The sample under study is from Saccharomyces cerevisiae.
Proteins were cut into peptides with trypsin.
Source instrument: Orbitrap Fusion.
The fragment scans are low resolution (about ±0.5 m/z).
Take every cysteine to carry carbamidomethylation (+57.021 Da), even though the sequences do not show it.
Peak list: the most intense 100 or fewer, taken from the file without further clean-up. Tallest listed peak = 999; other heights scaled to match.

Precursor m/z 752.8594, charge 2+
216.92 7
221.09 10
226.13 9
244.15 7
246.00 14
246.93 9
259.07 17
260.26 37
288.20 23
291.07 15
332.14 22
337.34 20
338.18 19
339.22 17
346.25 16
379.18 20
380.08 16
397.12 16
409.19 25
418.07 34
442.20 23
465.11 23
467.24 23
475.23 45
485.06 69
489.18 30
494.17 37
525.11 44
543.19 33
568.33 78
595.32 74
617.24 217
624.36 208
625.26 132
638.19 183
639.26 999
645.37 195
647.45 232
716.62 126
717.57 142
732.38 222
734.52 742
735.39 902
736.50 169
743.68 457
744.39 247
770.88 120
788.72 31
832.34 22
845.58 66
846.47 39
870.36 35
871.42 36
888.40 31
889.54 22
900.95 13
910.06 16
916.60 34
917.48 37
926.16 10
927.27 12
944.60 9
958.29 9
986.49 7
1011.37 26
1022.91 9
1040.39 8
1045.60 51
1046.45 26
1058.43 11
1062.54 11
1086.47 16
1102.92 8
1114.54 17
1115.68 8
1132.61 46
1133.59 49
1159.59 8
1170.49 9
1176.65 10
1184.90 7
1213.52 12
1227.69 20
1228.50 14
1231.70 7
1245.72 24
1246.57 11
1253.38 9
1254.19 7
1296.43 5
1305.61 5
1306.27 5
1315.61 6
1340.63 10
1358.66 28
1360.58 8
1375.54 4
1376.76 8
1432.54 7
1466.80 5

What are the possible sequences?
EDKSEAIDGNGEIK [near certain]

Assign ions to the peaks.
- y2, 260.26
- y6, 617.24
- y7, 732.38
- y8, 845.58
- y9, 916.60
- y10, 1045.60
- y11, 1132.61
- b8, 888.40
- b12, 1245.72
- b4-H2O, 442.20
- b8-H2O, 870.36
- b8-NH3, 871.42
- b12-H2O, 1227.69
- a9, 917.48
- precursor-H2O++, 743.68
- y8 isotope, 846.47
- b8 isotope, 889.54
- y10 isotope, 1046.45
- b12 isotope, 1246.57

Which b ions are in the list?
b8 and b12.